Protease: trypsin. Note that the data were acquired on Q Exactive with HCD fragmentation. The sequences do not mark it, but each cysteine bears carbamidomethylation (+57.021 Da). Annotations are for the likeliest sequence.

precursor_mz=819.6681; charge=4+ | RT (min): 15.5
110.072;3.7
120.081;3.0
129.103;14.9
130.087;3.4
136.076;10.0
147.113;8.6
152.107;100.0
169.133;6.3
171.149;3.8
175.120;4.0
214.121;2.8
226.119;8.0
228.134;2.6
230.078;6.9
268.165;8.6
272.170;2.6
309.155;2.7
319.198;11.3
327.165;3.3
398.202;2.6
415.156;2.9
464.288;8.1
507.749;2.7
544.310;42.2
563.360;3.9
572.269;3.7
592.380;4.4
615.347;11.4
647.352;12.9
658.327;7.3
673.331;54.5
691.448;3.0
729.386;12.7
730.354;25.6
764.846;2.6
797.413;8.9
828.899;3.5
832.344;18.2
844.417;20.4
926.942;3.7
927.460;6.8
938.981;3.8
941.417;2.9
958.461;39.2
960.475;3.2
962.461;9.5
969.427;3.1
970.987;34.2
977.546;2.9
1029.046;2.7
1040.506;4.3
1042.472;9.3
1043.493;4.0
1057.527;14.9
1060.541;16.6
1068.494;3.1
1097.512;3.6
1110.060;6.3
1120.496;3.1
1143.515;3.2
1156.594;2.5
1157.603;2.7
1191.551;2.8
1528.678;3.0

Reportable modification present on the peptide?
Yes, this peptide has oxidation on M6 and crotonylation on K18.

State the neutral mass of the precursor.
Take the m/z, subtract 1.00728, multiply what remains by 4, and you get 3274.643 Da.

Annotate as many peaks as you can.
[(147.113, "y1+ +K"), (319.198, "y3+ +TA"), (544.310, "y5+ +PQ"), (615.347, "y6+ +A"), (729.386, "y7+ +N"), (844.417, "y8+ +D"), (958.461, "y9+ +N"), (1057.527, "y10+ +V"), (1156.594, "y11+ +V"), (832.344, "b7+"), (1042.472, "b9+ +PL"), (1143.515, "b10+ +T"), (572.269, "b10++"), (1528.678, "b13+ +QEQ"), (764.846, "b13++"), (828.899, "b14++ +K"), (926.942, "b16++ +PV"), (962.461, "b17++ +A"), (1060.541, "b18++ +K[Crotonyl]"), (1110.060, "b19++ +V"), (129.103, "y1-H2O+"), (130.087, "y1-NH3+"), (941.417, "y9-NH3+"), (1040.506, "y10-NH3+"), (226.119, "int. PQ"), (230.078, "int. ND"), (268.165, "int. AK[Crotonyl]"), (309.155, "int. PQT-H2O"), (327.165, "int. PQT"), (398.202, "int. APQT"), (415.156, "int. NDNA"), (464.288, "int. PVAK[Crotonyl]"), (563.360, "int. PVAK[Crotonyl]V"), (110.072, "immonium H"), (136.076, "immonium Y"), (1157.603, "y11+ M+1")]

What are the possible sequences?
- YQQHGM[Oxidation]APLTQEQKPVAK[Crotonyl]VVNDNAPQTAK - 98%

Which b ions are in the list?
b7, b9, b10, b13, b14, b16, b17, b18 and b19.